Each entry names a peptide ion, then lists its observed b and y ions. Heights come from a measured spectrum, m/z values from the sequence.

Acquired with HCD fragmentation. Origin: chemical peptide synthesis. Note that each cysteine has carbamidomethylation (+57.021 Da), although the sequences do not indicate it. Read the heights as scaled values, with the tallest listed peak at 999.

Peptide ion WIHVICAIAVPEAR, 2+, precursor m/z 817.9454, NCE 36
{175.119, 200} y1
{246.156, 340} y2
{437.230, 839} b3
{472.251, 280} y4
{536.298, 200} b4
{571.320, 80} y5
{642.357, 220} y6
{649.382, 30} b5
{668.364, 40} y12²⁺
{755.441, 130} y7
{809.413, 30} b6
{826.478, 220} y8
{986.509, 659} y9
{1064.571, 30} b9
{1099.593, 999} y10
{1198.661, 509} y11
{1335.720, 190} y12

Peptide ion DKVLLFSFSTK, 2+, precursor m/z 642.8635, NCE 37
{147.113, 312} y1
{244.129, 874} b2
{248.160, 312} y2
{335.193, 787} y3
{343.198, 849} b3
{456.282, 225} b4
{482.261, 412} y4
{569.293, 699} y5
{569.366, 50} b5
{585.350, 12} y10²⁺
{716.361, 999} y6
{829.445, 737} y7
{942.529, 974} y8
{1041.598, 437} y9

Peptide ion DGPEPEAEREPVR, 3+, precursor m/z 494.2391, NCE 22
{173.056, 40} b2
{270.108, 20} b3
{399.151, 60} b4
{428.735, 20} y7²⁺
{493.257, 20} y8²⁺
{541.783, 999} y9²⁺
{606.304, 110} y10²⁺
{654.831, 150} y11²⁺